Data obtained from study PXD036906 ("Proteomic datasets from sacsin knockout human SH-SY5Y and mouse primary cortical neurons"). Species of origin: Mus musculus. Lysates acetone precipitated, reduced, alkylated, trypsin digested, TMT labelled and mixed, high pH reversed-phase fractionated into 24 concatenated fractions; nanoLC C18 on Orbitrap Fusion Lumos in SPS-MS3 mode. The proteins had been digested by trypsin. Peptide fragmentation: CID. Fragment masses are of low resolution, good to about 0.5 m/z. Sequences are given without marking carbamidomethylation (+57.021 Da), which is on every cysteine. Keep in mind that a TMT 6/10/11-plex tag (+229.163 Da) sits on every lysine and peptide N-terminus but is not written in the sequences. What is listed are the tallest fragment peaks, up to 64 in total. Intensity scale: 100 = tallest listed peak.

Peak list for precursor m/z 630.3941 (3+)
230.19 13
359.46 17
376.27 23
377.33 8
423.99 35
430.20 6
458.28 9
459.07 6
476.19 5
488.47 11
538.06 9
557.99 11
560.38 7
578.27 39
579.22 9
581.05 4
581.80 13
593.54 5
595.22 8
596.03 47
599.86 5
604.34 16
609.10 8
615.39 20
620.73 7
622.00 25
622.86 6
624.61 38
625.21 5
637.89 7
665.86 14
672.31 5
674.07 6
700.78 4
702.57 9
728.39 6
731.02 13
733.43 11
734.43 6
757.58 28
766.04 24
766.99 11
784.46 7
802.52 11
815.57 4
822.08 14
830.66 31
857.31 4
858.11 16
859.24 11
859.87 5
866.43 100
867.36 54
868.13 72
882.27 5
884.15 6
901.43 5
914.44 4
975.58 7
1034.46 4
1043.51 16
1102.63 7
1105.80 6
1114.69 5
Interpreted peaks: 376.27 (y1), 733.43 (y2), 423.99 (y3(2+)), 975.58 (y4), 488.47 (y4(2+)), 538.06 (y5(2+)), 581.80 (y6(2+)), 637.89 (y7(2+)), 766.04 (y10(2+)), 430.20 (b2), 615.39 (b4), 728.39 (b5), 815.57 (b6), 914.44 (b7), 1043.51 (b8), 757.58 (b10(2+)), 624.61 (p-H2O(3+)), 377.33 (y1 M+1), 734.43 (y2 M+1)
Proposed sequence: EANAISVELKK - 0.99
Calculated mass: 1888.1602 Da
Matched intensity: 29%
Bond coverage: 9 of 10